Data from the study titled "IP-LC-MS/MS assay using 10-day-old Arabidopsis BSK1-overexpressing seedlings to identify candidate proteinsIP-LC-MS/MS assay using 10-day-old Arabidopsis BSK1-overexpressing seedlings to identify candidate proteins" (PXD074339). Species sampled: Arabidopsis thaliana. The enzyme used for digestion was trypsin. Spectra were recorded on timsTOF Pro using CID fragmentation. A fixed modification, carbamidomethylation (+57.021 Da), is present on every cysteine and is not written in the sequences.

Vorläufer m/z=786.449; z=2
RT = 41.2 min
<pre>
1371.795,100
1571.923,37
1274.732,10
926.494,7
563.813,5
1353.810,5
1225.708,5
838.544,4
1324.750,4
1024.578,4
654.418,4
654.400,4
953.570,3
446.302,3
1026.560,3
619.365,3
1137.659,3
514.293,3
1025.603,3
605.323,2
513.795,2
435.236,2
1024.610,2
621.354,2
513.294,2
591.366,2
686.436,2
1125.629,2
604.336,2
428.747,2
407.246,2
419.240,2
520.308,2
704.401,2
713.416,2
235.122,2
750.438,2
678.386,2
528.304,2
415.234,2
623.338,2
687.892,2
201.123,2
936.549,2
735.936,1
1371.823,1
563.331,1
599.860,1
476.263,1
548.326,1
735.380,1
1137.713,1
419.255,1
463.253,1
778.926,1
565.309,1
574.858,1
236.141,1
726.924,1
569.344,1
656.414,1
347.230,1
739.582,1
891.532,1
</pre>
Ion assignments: 347.230 y3 +VTK, 446.302 y4 +V, 654.400 y6 +HA, 953.570 y9 +DAI, 1024.578 y10 +A, 1137.659 y11 +L, 569.344 y11(2+), 1274.732 y12 +H, 1371.795 y13 +P, 735.936 y14(2+) +V, 201.123 b2 +TV, 435.236 b4 +PH, 548.326 b5 +L, 619.365 b6 +A, 563.813 b11(2+), 1324.750 b13 +VV, 713.416 b14(2+) +T, 750.438 y7-NH3, 726.924 y14-H2O(2+), 604.336 b12-H2O(2+), 704.401 b14-H2O(2+), 407.246 a4, 591.366 a6, 235.122 internal PH
Likeliest peptide: TVPHLADAIHAVVTK
How sure: firm, 99%
Modifications: none
Chemical formula: C71H118N20O20
Monoisotopic mass: 1570.8831 Da
Share of listed intensity explained: 57%
Observed mass: 1570.883 Da